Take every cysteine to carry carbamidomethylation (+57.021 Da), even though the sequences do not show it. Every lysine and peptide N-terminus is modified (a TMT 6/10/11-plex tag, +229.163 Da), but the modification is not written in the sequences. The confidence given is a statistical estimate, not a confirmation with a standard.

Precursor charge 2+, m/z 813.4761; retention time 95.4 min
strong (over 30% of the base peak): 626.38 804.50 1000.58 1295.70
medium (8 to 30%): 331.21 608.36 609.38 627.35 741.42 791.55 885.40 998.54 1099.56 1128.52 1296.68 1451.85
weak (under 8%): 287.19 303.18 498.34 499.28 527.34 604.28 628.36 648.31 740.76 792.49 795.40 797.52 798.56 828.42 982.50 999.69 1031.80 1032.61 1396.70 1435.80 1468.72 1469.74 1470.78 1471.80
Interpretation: TPVTLGSDQPLLR
Certainty: near certain
Modified residues: only the fixed ones | Formula: C69[13C]4H125N18[15N]O22 | Monoisotopic mass: 1624.9351 Da | Precursor error: +1.6 ppm | Backbone bonds with an ion: 8 of 12 | From protein: Laminin subunit alpha-1 (LAMA1, P25391) | Neutral mass: 1624.938 Da
Marked peaks:
- b8, 1000.58
- y12, 1295.70
- y5, 626.38
- precursor-H2O++, 804.50
- b1, 331.21
- y8, 885.40
- y5-NH3, 609.38
- y5-H2O, 608.36
- y6 or b5, 741.42
- y12 isotope, 1296.68
- b9, 1128.52
- y10, 1099.56
- y9, 998.54
- b12, 1451.85
- y5 isotope, 627.35
- b3, 527.34
- b4, 628.36
- a1, 303.18
- b8-H2O, 982.50
- y4, 498.34
- y12++, 648.31
- y7, 828.42
- y9 isotope, 999.69

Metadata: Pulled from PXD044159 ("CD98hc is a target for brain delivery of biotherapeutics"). The sample was obtained from Homo sapiens. Protein digestion was performed with trypsin. Tandem mass spectra were obtained on Orbitrap Fusion by means of CID fragmentation. Expect fragment mass errors of up to 0.5 m/z.